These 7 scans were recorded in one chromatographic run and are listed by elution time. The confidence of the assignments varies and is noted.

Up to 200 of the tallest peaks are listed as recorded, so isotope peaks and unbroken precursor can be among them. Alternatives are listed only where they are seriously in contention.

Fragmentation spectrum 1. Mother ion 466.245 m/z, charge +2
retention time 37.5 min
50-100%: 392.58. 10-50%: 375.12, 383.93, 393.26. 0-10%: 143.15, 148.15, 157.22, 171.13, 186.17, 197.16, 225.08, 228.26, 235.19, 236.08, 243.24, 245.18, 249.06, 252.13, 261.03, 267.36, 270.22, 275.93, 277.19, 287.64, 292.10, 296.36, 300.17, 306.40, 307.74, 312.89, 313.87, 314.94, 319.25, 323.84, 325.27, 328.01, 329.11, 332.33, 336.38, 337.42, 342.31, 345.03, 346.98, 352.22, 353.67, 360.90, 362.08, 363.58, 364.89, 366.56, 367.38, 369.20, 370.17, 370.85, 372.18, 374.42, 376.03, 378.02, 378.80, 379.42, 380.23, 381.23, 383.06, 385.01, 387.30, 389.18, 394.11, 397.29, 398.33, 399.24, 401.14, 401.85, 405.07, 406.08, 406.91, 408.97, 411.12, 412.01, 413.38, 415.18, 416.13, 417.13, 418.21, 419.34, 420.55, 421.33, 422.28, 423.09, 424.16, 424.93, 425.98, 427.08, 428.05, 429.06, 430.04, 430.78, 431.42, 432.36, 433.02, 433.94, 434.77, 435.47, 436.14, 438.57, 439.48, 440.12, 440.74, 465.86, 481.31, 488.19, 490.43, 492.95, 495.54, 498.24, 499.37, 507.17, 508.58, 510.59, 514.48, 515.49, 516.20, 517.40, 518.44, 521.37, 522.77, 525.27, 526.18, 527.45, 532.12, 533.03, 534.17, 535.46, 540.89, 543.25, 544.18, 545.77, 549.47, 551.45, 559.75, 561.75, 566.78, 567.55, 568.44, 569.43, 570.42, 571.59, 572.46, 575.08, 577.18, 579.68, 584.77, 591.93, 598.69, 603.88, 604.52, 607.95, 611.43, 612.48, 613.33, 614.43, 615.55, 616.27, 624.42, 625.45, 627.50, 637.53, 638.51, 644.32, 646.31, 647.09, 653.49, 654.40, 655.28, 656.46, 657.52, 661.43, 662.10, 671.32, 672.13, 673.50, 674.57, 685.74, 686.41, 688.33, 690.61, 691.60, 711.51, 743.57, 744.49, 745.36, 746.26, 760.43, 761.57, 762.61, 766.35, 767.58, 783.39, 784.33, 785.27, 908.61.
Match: no confident match

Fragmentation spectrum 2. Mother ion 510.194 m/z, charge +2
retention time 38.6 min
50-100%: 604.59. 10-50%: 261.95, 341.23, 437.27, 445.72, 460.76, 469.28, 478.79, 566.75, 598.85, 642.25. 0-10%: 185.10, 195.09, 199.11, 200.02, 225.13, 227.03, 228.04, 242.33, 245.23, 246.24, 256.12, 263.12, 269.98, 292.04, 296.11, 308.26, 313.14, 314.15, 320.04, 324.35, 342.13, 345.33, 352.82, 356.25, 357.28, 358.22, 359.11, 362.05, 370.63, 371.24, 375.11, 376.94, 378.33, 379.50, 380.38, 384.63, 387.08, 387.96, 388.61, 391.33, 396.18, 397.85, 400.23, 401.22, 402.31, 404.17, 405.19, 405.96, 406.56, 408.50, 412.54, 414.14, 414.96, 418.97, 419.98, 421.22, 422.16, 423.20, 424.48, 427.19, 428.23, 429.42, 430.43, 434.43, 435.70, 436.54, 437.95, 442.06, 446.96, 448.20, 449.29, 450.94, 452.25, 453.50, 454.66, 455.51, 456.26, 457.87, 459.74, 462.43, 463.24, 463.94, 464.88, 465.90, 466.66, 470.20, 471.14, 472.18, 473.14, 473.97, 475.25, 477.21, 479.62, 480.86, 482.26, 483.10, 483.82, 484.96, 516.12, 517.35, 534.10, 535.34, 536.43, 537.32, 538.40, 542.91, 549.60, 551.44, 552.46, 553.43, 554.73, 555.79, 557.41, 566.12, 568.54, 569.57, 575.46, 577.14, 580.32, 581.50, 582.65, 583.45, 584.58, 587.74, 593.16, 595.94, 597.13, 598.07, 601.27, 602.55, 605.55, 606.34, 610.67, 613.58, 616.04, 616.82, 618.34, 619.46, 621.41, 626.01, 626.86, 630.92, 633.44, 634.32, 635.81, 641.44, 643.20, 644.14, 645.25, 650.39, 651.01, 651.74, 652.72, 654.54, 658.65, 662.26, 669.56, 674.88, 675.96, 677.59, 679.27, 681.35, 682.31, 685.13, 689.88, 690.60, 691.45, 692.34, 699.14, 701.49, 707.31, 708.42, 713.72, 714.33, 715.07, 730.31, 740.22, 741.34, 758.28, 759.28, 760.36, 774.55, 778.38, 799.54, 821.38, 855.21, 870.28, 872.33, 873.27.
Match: unassigned

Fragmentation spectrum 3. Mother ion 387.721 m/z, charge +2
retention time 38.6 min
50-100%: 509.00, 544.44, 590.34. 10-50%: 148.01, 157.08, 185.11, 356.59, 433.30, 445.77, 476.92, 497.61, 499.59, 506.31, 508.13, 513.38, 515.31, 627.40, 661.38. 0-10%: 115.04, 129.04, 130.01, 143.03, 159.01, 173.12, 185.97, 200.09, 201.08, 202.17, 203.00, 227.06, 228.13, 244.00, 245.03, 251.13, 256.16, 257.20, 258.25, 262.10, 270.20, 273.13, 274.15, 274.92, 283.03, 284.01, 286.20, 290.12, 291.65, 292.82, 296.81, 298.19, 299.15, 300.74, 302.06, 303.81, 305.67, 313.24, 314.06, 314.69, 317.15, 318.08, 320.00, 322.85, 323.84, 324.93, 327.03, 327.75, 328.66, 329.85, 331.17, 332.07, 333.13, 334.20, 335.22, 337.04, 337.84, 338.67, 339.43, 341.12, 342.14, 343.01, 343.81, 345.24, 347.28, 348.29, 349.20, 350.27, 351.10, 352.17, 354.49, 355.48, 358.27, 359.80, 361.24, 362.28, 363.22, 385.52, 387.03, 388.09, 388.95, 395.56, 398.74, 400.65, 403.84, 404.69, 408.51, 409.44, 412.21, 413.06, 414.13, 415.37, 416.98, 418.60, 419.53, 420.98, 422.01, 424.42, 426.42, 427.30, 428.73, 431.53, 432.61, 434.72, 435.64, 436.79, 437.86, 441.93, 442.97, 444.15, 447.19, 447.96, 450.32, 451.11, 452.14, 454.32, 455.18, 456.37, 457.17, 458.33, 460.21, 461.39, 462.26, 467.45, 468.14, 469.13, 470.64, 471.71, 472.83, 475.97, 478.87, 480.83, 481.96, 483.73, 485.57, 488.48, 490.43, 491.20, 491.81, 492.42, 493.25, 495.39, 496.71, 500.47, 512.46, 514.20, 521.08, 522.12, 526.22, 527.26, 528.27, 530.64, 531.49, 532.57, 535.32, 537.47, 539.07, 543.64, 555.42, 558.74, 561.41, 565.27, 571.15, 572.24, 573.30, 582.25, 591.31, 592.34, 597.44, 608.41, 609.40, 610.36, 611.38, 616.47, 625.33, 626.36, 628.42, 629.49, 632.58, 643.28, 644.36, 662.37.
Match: LAKLSNE (fairly confident, 90%)
Mods: none
Bonds covered: 6 of 6
Protein match: Myosin 1 light chain cam2 (cam2, O14008)
Order not fixed by the main ion series: none
Peak annotations:
* 148.01 = y1 +E
* 262.10 = y2 +N
* 349.20 = y3 +S
* 462.26 = y4 +L
* 590.34 = y5 +K
* 661.38 = y6 +A
* 185.11 = b2 +LA
* 313.24 = b3 +K
* 426.42 = b4 +L
* 513.38 = b5 +S
* 627.40 = b6 +N
* 573.30 = y5-NH3
* 644.36 = y6-NH3
* 609.40 = b6-H2O
* 610.36 = b6-NH3
* 157.08 = a2
* 350.27 = y3 isotope
* 427.30 = b4 isotope
* 514.20 = b5 isotope
* 591.31 = y5 isotope
* 611.38 = b6-NH3 isotope
* 628.42 = b6 isotope
* 662.37 = y6 isotope

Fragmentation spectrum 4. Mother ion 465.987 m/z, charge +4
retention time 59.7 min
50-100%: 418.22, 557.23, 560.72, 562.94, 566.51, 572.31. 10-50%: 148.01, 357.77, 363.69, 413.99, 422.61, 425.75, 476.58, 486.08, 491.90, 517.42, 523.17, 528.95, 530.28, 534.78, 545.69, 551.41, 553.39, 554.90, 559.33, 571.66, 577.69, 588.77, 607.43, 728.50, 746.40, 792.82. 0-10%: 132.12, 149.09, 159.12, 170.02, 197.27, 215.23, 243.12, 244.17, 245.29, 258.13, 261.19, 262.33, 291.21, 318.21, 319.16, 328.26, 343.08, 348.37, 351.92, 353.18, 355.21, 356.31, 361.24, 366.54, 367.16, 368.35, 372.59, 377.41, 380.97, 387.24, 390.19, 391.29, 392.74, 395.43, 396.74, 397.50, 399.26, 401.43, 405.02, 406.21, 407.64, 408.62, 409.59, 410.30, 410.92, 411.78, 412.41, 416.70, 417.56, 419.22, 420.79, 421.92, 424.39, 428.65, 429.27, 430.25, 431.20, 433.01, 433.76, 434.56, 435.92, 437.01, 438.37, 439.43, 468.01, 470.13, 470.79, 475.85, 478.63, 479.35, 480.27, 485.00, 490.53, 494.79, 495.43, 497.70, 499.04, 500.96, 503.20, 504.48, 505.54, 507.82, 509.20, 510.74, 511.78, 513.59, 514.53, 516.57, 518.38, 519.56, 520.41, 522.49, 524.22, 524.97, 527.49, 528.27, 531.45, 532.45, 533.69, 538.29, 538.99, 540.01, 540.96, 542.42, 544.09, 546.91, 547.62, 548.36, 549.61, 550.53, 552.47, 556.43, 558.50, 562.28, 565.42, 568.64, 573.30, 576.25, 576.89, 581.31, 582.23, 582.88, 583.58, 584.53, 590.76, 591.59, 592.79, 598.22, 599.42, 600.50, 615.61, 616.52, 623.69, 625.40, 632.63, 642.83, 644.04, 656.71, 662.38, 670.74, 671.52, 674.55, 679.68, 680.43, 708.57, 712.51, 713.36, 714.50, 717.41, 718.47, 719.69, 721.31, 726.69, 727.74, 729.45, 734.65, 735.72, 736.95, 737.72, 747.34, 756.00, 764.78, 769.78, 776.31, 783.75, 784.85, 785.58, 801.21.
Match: WSTKLNHTFNKDQIE (fairly confident, 95%)
Mods: none
Bonds covered: 9 of 14
Protein match: Aconitate hydratase, mitochondrial (SPAC24C9.06c, O13966)
Order not fixed by the main ion series: T3-N6, H7-T8, K11-D12
Peak annotations:
* 148.01 = y1 +E
* 261.19 = y2 +I
* 746.40 = y6
* 566.51 = y9^2+ +HTF
* 530.28 = y13^3+
* 559.33 = y14^3+ +S
* 485.00 = b8^2+
* 615.61 = b10^2+ +FN
* 491.90 = b12^3+ +KD
* 572.31 = b14^3+ +QI
* 747.34 = y6 isotope

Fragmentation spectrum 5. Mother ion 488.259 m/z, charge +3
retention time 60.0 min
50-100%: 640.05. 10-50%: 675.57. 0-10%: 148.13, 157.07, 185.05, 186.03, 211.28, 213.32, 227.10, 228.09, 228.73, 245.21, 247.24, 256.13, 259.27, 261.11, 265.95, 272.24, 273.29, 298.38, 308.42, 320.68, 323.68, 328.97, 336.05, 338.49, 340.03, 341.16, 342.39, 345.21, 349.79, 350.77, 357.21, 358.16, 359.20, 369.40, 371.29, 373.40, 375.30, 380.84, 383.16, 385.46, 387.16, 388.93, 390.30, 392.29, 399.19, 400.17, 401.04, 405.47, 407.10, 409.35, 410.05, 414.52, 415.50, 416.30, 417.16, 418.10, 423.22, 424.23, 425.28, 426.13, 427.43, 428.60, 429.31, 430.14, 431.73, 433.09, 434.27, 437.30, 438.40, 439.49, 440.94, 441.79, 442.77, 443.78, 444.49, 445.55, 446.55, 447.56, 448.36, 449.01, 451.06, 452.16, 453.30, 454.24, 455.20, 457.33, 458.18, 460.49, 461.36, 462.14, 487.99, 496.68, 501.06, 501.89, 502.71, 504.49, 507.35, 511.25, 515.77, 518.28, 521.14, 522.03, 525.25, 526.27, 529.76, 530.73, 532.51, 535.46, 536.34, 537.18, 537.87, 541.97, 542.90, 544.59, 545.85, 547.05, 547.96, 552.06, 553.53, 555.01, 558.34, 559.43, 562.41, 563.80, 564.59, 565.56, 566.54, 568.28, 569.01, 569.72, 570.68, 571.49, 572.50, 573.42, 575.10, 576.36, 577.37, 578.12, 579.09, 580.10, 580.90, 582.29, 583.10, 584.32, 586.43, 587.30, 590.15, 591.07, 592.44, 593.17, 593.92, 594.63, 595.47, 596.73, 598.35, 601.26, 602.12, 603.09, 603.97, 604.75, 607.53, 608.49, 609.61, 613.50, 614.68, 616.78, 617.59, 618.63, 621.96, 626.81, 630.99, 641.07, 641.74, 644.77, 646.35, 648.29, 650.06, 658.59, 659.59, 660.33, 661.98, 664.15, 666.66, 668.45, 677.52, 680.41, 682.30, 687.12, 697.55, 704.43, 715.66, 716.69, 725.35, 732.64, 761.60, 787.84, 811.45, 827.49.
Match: LAAIYRGRGLDEE (fairly confident, 95%)
Mods: none
Bonds covered: 6 of 12
Protein match: Fe(2+)/Mn(2+) transporter pcl1 (pcl1, Q9P6J2)
Order not fixed by the main ion series: Y5-D11
Peak annotations:
* 547.96 = y9^2+
* 604.75 = y10^2+ +I
* 640.05 = y11^2+ +A
* 675.57 = y12^2+ +A
* 185.05 = b2 +LA
* 593.92 = b11^2+
* 658.59 = b12^2+ +E
* 630.99 = y11-H2O^2+

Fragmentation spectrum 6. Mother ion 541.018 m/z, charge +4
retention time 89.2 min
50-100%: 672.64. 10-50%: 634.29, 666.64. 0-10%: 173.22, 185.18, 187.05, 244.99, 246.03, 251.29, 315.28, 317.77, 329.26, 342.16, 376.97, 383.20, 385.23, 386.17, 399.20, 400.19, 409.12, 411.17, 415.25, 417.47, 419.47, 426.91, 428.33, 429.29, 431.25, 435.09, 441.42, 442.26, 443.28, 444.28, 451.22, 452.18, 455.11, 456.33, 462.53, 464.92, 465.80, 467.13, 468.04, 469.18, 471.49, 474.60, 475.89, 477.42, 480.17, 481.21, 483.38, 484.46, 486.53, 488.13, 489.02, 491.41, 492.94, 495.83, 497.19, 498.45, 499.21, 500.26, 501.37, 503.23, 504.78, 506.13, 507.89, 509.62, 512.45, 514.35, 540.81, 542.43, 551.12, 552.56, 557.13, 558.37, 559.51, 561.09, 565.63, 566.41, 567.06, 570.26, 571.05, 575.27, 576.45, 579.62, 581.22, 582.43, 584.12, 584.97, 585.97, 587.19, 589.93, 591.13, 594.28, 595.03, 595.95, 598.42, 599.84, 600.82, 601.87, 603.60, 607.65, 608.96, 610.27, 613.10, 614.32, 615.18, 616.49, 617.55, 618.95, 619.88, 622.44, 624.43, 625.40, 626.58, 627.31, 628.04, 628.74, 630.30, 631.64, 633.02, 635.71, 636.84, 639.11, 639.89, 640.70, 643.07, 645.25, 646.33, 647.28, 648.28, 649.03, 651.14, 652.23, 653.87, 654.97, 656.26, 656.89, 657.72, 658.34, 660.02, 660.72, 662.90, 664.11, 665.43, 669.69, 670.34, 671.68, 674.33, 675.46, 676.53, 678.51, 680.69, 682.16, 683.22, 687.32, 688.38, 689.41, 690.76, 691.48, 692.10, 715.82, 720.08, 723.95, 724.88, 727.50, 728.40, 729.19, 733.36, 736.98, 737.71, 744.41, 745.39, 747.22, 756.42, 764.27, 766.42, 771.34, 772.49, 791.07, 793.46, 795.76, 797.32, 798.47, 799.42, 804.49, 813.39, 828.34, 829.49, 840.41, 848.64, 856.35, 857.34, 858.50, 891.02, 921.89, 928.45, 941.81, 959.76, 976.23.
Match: TAKFADYMKTLGEKLSDNE (fairly confident, 85%) or something else (doubtful, 15%)
Mods: none
Bonds covered: 3 of 18
Protein match: Myosin 1 light chain cam2 (cam2, O14008)
Order not fixed by the main ion series: T1-D6, M8-E13, K14-E19
Peak annotations:
* 634.29 = b6
* 797.32 = b7 +Y
* 729.19 = b13^2+
* 798.47 = b7 isotope

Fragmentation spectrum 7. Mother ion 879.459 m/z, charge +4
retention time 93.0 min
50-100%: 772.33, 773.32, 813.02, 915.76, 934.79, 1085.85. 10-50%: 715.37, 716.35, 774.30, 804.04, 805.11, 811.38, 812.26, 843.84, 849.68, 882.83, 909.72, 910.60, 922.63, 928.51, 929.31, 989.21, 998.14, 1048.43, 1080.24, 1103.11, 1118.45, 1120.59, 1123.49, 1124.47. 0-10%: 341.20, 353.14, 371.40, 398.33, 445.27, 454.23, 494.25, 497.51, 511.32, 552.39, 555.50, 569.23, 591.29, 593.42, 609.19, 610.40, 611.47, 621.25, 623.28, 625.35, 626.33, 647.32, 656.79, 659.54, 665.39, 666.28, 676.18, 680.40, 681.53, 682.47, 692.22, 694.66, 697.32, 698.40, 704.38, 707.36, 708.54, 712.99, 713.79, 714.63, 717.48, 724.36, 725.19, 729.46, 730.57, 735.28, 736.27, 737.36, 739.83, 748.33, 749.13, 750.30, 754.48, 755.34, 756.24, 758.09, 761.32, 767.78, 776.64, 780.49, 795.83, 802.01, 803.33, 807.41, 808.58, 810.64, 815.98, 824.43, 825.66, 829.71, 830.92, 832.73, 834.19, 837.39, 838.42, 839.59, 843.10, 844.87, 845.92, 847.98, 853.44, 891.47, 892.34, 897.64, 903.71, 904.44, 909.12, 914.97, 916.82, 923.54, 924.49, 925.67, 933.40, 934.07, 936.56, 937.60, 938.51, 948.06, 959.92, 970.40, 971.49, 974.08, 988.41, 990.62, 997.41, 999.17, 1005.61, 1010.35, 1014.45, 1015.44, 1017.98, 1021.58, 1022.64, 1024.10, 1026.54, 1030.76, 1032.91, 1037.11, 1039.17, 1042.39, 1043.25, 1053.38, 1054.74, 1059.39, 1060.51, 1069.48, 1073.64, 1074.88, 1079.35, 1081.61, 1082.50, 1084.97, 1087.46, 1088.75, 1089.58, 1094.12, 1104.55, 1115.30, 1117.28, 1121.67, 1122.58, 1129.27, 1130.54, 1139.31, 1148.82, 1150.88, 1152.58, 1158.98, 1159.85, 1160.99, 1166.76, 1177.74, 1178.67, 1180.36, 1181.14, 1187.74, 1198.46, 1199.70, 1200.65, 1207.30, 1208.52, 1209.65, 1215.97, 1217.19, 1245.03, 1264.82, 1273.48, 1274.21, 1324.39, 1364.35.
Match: QQKRKADAEAIANAQPGSEPLLIDVVGPDQINE (fairly confident, 90%)
Mods: none
Bonds covered: 5 of 32
Protein match: Heat shock protein 104 (hsp104, O94641)
Order not fixed by the main ion series: Q1-E19, P20-I23, D24-V26, P28-N32
Peak annotations:
* 715.37 = y6
* 772.33 = y7 +G
* 997.41 = b19^2+
* 1215.97 = b23^2+
* 1123.49 = b32^3+
* 716.35 = y6 isotope

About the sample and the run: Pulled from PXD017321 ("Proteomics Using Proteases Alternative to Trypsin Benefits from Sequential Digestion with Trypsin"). Taxon: Schizosaccharomyces pombe OY26. The study compares proteases alternative to trypsin (elastase, AspN, GluC, chymotrypsin, proteinase K), alone or in sequential digestion with trypsin, for protein identification and sequence coverage in fission yeast whole cell lysates. The runs deposited here are replicate digests of one lysate with AspN or GluC. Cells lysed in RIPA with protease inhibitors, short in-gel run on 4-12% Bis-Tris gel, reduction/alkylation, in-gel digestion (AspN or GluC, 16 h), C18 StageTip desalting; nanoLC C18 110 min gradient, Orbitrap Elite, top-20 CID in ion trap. Cleaved with Glu-C. The measurements used LTQ Orbitrap Elite as the mass spectrometer and CID for fragmentation. Low-resolution MS/MS; allow 0.5 m/z on fragment masses.